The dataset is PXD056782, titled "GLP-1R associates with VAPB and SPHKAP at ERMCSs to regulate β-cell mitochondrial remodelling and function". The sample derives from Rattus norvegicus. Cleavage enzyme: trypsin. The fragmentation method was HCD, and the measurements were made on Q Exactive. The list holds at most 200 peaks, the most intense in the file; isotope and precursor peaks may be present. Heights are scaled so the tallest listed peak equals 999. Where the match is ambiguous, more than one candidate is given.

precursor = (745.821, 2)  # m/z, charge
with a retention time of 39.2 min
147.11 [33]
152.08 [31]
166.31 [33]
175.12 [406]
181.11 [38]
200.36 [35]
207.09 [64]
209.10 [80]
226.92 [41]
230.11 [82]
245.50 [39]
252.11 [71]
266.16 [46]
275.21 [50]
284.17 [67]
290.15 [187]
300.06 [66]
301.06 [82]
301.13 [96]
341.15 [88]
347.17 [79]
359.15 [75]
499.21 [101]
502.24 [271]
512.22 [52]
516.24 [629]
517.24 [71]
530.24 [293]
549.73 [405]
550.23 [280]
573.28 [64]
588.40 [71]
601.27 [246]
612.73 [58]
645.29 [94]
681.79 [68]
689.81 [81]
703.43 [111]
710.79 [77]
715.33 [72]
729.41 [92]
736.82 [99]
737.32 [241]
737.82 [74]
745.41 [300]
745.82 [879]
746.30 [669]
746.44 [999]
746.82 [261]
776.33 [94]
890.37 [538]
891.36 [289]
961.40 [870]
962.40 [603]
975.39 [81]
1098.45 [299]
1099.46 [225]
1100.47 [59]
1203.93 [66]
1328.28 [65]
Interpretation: AGTYHANMEPEDR, almost certain, 99%
Formula: C61H91N19O23S
Calculated monoisotopic mass: 1489.6256 Da
Bonds covered: 10 of 12
Observed mass: 1489.627 Da
Annotated peaks:
mz,ion
175.12,y1
181.11,int. HA-CO
209.10,int. HA
230.11,b3
290.15,y2
301.13,int. YH
499.21,y4-NH3
502.24,a5
512.22,b5-H2O
516.24,y4
517.24,y4+i
530.24,b5
549.73,y9²⁺
550.23,y9²⁺+i
601.27,b6
645.29,y5
681.79,y11²⁺
736.82,parent-H2O²⁺
737.32,parent-NH3²⁺
737.82,parent-NH3²⁺+i
745.82,parent²⁺
776.33,y6
890.37,y7
891.36,y7+i
961.40,y8
962.40,y8+i
975.39,b9
1098.45,y9
1099.46,y9+i
1100.47,y9+2i